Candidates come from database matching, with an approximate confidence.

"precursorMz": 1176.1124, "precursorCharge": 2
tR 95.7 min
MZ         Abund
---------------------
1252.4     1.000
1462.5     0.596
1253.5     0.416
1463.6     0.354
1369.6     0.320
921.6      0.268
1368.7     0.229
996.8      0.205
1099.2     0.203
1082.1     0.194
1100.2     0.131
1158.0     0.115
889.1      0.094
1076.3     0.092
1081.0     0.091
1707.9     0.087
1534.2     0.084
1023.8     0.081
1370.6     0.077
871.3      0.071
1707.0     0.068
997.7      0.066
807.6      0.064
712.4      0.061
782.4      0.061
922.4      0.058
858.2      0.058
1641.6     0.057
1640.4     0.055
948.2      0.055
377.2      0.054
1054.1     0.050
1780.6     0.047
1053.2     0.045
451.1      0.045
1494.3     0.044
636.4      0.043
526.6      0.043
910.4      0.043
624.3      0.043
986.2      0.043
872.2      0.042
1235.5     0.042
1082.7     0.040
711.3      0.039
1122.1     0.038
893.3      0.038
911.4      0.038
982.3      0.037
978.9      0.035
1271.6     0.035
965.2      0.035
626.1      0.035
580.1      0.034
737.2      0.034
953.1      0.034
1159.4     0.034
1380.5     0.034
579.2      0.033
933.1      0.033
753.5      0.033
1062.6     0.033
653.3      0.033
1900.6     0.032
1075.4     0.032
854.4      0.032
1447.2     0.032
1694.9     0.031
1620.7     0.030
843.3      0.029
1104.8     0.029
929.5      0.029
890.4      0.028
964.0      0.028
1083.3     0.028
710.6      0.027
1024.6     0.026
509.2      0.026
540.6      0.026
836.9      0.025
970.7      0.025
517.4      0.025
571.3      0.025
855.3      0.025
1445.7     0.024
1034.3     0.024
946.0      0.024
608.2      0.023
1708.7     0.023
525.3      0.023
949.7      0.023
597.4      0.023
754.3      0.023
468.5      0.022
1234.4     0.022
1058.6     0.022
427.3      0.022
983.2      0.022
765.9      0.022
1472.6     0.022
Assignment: SLIEQC(cam)SAPLPPSIFMELANK(+6) [0.99]
Modifications: carbamidomethylation on C6 and a heavy SILAC label on K21 | Molecular formula: C98[13C]6H169N25O32S2 | Calculated mass: 2350.2008 Da | Share of listed intensity explained: 48% | Bonds covered: 11 of 20 | Source protein: Farnesyl pyrophosphate synthase (Fdps, Q920E5) | Protein positions: 327-347 | Measured neutral mass: 2350.210 Da | Residues the ladder does not order: S1-L2, I3-Q5, S7-A8, P11-S13, L18-K21
Marked peaks: 451.1 is y4 | 580.1 is y5 | 858.2 is y7 | 871.3 is b8-H2O | 889.1 is b8 | 986.2 is b9 | 1076.3 is y19²⁺ | 1082.1 is b10-NH3 | 1099.2 is b10 | 1100.2 is b10 isotope | 1234.4 is y11-H2O | 1235.5 is y11-NH3 | 1252.4 is y11 | 1253.5 is y11 isotope | 1380.5 is b13 | 1462.5 is y13 | 1463.6 is y13 isotope | 1620.7 is y15 | 1640.4 is b15 | 1641.6 is b15 isotope | 1780.6 is y16 | 1900.6 is b17

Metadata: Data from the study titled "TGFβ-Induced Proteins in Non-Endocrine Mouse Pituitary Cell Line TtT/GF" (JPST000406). Material from Mus musculus was analysed. Recorded for this sample: strain: TtT/GF; material: cultured cells; silac mix: vehicle (light) and SB431542 TGFβ receptor I inhibitor (heavy); fraction: fraction 4. Protease for the digest: trypsin. Measured on LTQ Orbitrap. Fragment masses are of low resolution, good to about 0.5 m/z.